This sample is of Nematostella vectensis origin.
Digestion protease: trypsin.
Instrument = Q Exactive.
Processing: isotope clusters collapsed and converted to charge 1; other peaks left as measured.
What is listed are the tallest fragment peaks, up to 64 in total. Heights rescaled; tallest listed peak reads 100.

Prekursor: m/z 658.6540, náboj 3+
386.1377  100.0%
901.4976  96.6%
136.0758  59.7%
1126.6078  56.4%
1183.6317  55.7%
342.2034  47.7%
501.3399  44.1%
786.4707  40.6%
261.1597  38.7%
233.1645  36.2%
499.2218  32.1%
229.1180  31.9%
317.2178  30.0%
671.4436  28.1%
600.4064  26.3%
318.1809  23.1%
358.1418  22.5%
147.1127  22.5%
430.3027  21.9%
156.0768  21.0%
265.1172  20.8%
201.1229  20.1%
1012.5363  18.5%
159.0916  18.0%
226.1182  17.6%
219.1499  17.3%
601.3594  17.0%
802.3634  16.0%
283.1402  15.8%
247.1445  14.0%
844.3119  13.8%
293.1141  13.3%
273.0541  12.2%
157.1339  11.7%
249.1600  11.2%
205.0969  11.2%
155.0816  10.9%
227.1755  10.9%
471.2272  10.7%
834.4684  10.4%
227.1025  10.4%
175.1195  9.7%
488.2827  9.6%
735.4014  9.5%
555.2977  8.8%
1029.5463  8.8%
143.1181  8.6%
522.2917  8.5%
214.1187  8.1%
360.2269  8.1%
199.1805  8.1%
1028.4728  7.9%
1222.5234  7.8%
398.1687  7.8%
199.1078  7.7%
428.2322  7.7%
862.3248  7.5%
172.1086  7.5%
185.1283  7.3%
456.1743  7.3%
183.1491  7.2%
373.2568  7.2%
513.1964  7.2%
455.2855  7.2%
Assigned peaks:
y1: 147.11
y3: 317.22
y4: 430.30
y5: 501.34
y6: 600.41
y7: 671.44
y8: 786.47
y9: 901.50
y11: 1126.61
y12: 1183.63
b2: 273.05
b3: 386.14
b4: 499.22
y10-NH3: 1012.54
y11-NH3++: 555.30
a3: 358.14
a4: 471.23
int GP: 155.08
int AL-CO: 157.13
int AL: 185.13
int LL-CO: 199.18
int PQ: 226.12
int LL: 227.18
int YE-CO: 265.12
int GPQ: 283.14
int YE: 293.11
int GPQD: 398.17
int PQDD: 456.17
imm(Y): 136.08
Possible peptides: {"C(pyrocam)ELLYEGPQDDAVALGIK": "75%"}
Observed mass: 1972.940 Da